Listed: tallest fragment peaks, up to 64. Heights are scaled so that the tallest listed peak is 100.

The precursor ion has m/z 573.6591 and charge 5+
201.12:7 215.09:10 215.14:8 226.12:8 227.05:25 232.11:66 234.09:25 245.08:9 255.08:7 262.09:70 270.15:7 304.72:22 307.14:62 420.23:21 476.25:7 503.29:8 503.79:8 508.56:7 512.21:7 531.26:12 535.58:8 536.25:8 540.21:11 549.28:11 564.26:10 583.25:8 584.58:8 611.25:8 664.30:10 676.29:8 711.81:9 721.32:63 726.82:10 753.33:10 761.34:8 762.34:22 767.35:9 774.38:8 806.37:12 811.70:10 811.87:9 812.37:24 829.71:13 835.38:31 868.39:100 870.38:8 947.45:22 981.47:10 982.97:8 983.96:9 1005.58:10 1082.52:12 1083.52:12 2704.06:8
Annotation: 201.12 = int. SL, 215.14 = int. TL, 234.09 = a2, 245.08 = int. DE, 262.09 = b2, 307.14 = y2, 420.23 = y3, 531.26 = y4-H2O, 549.28 = y4, 664.30 = y5, 721.32 = y6, 811.70 = y21+++, 835.38 = y22+++, 868.39 = y7, 947.45 = y16++, 981.47 = y8, 982.97 = y17++, 1082.52 = y9, 1083.52 = y9 iso1
Plausible peptides:
1. TC(cam)VADESHAGC(cam)EKSLHTLFGDELC(cam)K: 0.99
Modifications: carbamidomethylation on C2, carbamidomethylation on C11 and carbamidomethylation on C24; Molecular formula: C118H186N34O43S3; Explained intensity: 55%; Bond coverage: 13 of 24; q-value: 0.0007; Source protein: Albumin (ALB, P02769); Species: Bos taurus; Order taken from the database: T1-C2, D5-H8, G10-H16, C24-K25

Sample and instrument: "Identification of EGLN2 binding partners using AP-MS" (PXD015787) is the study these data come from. The sample was obtained from Homo sapiens. Sample conditions: material: cell lysate GST pull-down; extract: GST affinity purification, tryptic peptides. The peptides come from proteins digested with trypsin. Peptides were fragmented with HCD and the spectra were recorded on Q Exactive.